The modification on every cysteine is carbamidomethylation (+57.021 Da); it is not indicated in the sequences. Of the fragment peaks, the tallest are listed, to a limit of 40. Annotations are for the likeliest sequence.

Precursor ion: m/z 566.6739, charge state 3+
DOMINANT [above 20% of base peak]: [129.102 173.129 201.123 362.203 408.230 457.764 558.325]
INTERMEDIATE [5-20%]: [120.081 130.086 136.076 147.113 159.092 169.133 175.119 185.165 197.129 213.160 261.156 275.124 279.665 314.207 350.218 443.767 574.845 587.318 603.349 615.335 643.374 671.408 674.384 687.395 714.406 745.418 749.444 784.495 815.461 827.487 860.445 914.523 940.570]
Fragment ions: 147.113 -> y1 | 261.156 -> y3 | 362.203 -> y4 | 558.325 -> y6 | 279.665 -> y6++ | 671.408 -> y7 | 784.495 -> y8 | 574.845 -> y11++ | 643.374 -> y12++ | 749.444 -> y14++ | 201.123 -> b2 | 314.207 -> b3 | 687.395 -> b6 | 815.461 -> b7 | 408.230 -> b7++ | 914.523 -> b8 | 457.764 -> b8++ | 129.102 -> y1-H2O | 130.086 -> y1-NH3 | 173.129 -> a2 | 169.133 -> int. PV-CO | 185.165 -> int. LV-CO | 197.129 -> int. PV | 213.160 -> int. LV | 275.124 -> int. HH | 350.218 -> int. LVH
Ranked matches:
  SLLVHHQVIIPVTGGK (confidence 0.99)
PTMs: none
Chemical formula: C78H132N22O20
Bonds covered: 12 of 15
Protein match: Secondary thiamine-phosphate synthase enzyme (MXAN_2547, Q1D9A7)
Protein positions: 93-108
Protein's organism: Myxococcus xanthus
Residues the ladder does not order: S1-L2, P11-V12
Further peaks fit a co-eluting peptide: GTIDAAVESIR (2+, m/z 566.31): 175.119 -> y1 | 603.349 -> y5 | 674.384 -> y6 | 745.418 -> y7 | 860.445 -> y8

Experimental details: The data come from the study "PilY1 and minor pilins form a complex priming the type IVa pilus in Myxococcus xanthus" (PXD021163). The sample was taken from Myxococcus xanthus DK 1622. Cells lysed in 2% SLS at 95 °C, reduced (TCEP), alkylated (iodoacetamide), acetone precipitated, trypsin digested, C18 desalted; nanoLC C18 120 min gradient on Q Exactive Plus, data-dependent MS/MS, label-free quantification (iBAQ). Recorded for this sample: strain: DK1622 derivative. Proteins were digested with trypsin.